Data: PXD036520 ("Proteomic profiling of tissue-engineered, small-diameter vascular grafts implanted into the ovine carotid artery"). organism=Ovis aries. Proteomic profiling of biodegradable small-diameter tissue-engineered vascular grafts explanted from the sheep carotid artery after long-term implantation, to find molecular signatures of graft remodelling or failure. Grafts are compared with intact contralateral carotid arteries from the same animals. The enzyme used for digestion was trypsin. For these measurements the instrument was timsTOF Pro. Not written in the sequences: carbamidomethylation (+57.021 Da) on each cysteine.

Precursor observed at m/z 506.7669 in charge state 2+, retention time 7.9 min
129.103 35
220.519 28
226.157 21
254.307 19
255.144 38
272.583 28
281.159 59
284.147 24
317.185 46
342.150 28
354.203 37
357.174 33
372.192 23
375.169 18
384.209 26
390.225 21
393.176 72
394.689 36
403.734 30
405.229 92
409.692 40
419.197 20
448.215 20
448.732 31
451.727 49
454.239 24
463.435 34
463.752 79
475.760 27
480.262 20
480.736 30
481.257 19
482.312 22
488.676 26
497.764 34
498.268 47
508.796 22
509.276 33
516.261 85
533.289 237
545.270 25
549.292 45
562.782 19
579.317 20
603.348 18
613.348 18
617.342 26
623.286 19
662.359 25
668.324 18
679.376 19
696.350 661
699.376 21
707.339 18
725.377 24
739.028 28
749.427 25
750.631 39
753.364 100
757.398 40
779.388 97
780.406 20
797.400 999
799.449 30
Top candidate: SKTYQVMR, probability 95%
Modified residues: none
Theoretical neutral mass: 1011.5172 Da
Matched intensity: 59%
Backbone bonds with an ion: 4 of 7
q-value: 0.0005
Fragment annotation: 405.23 [y3], 533.29 [y4], 696.35 [y5], 797.40 [y6], 317.19 [b3], 516.26 [y4-NH3], 779.39 [y6-H2O], 497.76 [precursor-H2O(2+)], 375.17 [internal TYQ-H2O], 393.18 [internal TYQ]